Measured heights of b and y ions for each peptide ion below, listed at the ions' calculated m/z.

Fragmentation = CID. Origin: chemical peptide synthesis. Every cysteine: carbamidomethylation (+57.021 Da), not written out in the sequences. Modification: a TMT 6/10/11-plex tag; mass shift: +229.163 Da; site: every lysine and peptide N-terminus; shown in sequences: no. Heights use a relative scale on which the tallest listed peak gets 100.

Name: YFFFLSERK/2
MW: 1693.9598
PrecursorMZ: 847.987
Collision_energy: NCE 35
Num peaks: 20
374.729 5 y4^2
376.276 75 y1
393.234 65 b1
431.271 1 y5^2
532.377 74 y2
540.302 71 b2
578.340 7 y7^2
651.874 15 y8^2
660.353 31 b8^2
661.419 15 y3
687.370 76 b3
748.451 51 y4
861.536 35 y5
947.523 61 b5
1008.604 69 y6
1034.555 23 b6
1155.672 72 y7
1163.597 48 b7
1302.741 100 y8
1319.699 45 b8

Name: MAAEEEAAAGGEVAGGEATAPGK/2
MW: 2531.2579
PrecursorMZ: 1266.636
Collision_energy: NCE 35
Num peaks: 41
361.211 3 b1
376.276 8 y1
432.248 8 b2
433.297 2 y2
503.285 12 b3
530.350 100 y3
601.387 19 y4
632.328 18 b4
702.435 16 y5
750.896 1 y15^2
761.370 21 b5
773.472 22 y6
890.413 48 b6
902.514 6 y7
959.536 13 y8
961.450 51 b7
1015.497 3 y20^2
1016.557 35 y9
1032.487 63 b8
1086.535 2 y22^2
1087.594 37 y10
1103.524 61 b9
1160.546 18 b10
1186.663 27 y11
1217.567 19 b11
1315.706 11 y12
1346.610 23 b12
1372.727 10 y13
1429.748 46 y14
1445.678 37 b13
1500.786 32 y15
1516.715 30 b14
1571.823 21 y16
1573.737 11 b15
1630.758 3 b16
1642.860 16 y17
1759.801 15 b17
1771.902 7 y18
1830.838 8 b18
1900.945 5 y19
1931.885 10 b19

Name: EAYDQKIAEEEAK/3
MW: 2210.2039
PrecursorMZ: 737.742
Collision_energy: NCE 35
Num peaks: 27
359.213 12 b1
376.276 11 y1
430.250 8 b2
447.313 22 y2
576.355 17 y3
593.313 6 b3
597.332 43 b6^2
653.874 30 b7^2
688.414 9 y8^2
689.393 43 b8^2
705.398 35 y4
708.340 100 b4
752.443 74 y9^2
753.914 39 b9^2
809.956 12 y10^2
818.435 29 b10^2
834.441 18 y5
836.399 5 b5
882.956 22 b11^2
891.488 8 y11^2
905.478 35 y6
918.475 16 b12^2
927.006 18 y12^2
1018.562 31 y7
1193.657 1 b6
1306.741 2 b7
1506.820 1 b9